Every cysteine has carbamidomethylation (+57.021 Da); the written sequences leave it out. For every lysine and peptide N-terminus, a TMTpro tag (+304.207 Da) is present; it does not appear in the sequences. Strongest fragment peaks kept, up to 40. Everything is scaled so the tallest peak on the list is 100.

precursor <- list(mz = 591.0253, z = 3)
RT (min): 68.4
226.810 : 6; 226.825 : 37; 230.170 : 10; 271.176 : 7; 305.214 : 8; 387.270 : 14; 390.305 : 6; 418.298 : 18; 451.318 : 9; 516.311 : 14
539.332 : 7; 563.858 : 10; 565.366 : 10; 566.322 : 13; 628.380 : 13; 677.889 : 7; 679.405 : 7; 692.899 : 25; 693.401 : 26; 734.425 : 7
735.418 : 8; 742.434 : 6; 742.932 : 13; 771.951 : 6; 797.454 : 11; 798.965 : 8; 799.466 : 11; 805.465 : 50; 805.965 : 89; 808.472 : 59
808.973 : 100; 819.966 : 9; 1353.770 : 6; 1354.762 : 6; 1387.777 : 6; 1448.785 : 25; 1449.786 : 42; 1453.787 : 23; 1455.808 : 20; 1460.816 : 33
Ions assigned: 387.270 y3, 516.311 y4, 539.332 y6++, 1353.770 y8, 418.298 b1, 565.366 b2, 563.858 b4++, 628.380 b5++, 692.899 b6++, 742.434 b7++, 271.176 y2-NH3, 390.305 a1, 305.214 tag ion, 693.401 b6++ M+1, 1354.762 y8 M+1
Matches:
1. LFEKEEVLR (confidence 99%)
Molecular formula: C69[13C]14H137N15[15N]4O22
Calculated monoisotopic mass: 1770.0537 Da
Matched intensity: 22%
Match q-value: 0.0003
Protein: PLD phosphodiesterase domain-containing protein (Bd1257, Q6MNJ6)
Location: 121-129
Stretches of unproven order: L8-R9

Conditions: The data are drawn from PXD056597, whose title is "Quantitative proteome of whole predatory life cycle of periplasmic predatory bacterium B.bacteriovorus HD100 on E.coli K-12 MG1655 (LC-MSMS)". The sample was sourced from Bdellovibrio bacteriovorus HD100. Experimental condition: strain: HD100 and K-12 MG1655; material: cell pellet; genotype: wild type; medium: Ca/HEPES buffer. Enzymatic digestion was performed using trypsin. Acquisition was done on Orbitrap Fusion Lumos.